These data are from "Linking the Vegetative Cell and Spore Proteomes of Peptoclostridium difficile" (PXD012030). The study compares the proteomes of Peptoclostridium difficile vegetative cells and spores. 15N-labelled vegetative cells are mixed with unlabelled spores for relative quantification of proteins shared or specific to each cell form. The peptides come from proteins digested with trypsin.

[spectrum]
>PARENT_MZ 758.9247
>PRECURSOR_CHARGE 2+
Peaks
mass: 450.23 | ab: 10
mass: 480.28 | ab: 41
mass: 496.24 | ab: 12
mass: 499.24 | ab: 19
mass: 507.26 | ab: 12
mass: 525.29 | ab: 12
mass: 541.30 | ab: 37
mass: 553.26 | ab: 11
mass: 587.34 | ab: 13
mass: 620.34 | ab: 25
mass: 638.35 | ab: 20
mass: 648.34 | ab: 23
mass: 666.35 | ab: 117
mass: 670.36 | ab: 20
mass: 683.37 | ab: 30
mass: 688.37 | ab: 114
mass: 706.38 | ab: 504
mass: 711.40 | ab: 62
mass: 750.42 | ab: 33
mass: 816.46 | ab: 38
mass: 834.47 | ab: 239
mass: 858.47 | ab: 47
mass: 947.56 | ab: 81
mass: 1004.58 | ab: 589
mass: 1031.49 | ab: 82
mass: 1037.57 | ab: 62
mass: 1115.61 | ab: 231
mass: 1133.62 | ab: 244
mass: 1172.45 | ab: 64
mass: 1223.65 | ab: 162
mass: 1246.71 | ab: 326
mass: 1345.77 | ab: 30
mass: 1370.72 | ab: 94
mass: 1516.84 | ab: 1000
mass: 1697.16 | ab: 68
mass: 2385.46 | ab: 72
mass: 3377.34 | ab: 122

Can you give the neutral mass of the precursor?
First m/z − 1.00728, then × 2: 1515.835 Da.

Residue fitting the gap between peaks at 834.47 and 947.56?
Taking the difference yields 113.09, in agreement with leucine or isoleucine (L/I), residue mass 113.08.

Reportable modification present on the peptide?
Nope.

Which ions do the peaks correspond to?
480.28 (y4), 496.24 (b5-NH3), 553.26 (b6-NH3), 666.35 (b7-NH3), 683.37 (b7), 688.37 (y6-H2O), 706.38 (y6), 750.42 (prec-NH3^2+), 816.46 (y7-H2O), 834.47 (y7), 947.56 (y8), 1004.58 (y9), 1037.57 (b10), 1115.61 (y10-H2O), 1133.62 (y10), 1223.65 (b12), 1246.71 (y11), 1345.77 (y12), 1370.72 (b13), 1516.84 (prec)

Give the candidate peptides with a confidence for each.
GNVLEGLKPESVFK
Estimated confidence: 99%

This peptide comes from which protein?
Cytosol non-specific dipeptidase (pepD, Q189Q4), residues 2 to 15.

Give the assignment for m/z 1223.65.
The m/z 1223.65 peak is b12, meaning the first 12 residues (GNVLEGLKPESV), charge 1+.

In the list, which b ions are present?
b7, b10, b12 and b13.

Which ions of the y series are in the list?
y4, y6, y7, y8, y9, y10, y11 and y12.